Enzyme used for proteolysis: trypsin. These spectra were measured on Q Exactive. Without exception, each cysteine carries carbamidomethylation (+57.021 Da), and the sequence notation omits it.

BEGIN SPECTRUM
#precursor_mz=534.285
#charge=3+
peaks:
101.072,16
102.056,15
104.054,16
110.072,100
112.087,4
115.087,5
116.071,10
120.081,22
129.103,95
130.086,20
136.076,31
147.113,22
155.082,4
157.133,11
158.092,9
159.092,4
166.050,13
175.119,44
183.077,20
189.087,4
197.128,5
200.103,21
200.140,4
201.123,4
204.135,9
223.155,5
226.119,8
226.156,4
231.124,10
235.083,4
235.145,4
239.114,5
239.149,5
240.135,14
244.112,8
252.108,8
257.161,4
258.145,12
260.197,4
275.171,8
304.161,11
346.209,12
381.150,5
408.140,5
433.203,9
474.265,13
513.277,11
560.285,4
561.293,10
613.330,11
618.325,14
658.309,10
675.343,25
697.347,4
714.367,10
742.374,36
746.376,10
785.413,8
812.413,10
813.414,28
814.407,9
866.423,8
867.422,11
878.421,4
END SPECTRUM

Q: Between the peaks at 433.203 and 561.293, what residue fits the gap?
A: The observed gap, 128.090, agrees with the residue mass of lysine (K), 128.095.

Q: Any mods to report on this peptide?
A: The answer is no.

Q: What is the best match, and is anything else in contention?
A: {"VREVEEAINKEER": 0.90}

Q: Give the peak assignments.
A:
* 102.056 = E immonium
* 112.087 = R-NH3 immonium
* 120.081 = b2-NH3²⁺
* 158.092 = y1-NH3
* 175.119 = y1
* 239.149 = b2-NH3
* 304.161 = y2
* 433.203 = y3
* 561.293 = y4
* 613.330 = b5
* 658.309 = y5-NH3
* 675.343 = y5
* 742.374 = b6
* 785.413 = a7
* 813.414 = b7

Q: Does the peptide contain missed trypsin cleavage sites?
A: missed=2; after R2 and K10.

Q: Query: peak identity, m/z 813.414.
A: m/z 813.414 is labelled b7, which refers to the first 7 residues (VREVEEA), charge 1+.

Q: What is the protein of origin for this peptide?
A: Glycerophosphocholine phosphodiesterase Gde1 (NCU01747, Q1K5R7), residues 1185 to 1197.